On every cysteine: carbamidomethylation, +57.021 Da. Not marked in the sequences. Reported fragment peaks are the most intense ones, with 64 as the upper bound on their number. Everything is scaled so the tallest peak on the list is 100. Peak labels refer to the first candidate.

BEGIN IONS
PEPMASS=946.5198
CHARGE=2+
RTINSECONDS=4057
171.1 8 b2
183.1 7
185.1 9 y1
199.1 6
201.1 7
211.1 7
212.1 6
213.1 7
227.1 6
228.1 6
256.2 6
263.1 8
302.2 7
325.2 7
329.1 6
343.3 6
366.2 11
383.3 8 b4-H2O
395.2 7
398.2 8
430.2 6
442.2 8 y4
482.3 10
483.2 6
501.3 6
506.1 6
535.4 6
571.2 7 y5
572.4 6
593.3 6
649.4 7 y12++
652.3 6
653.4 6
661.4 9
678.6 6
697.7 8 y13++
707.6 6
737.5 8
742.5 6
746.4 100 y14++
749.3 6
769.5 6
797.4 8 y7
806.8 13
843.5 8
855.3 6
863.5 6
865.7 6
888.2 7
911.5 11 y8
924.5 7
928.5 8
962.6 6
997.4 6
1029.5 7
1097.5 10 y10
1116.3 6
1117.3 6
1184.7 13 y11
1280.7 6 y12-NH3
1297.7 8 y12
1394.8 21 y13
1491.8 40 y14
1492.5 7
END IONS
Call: AVETPPLSSVNLLEGLSR[Label:13C(6)15N(4)] (prob. 99%)
Monoisotopic mass: 1891.0290 Da; Error: -2.1 ppm; Explained intensity: 46%; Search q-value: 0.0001; Stretches of unproven order: A1-V2, E3-T4, S9-V10, G15-S17

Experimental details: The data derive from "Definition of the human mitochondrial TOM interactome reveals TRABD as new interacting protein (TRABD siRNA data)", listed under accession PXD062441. This sample is of Homo sapiens origin. Protease for the digest: trypsin. The instrument was Orbitrap Ascend, and the fragmentation method was HCD. Expect fragment mass errors of up to 0.5 m/z.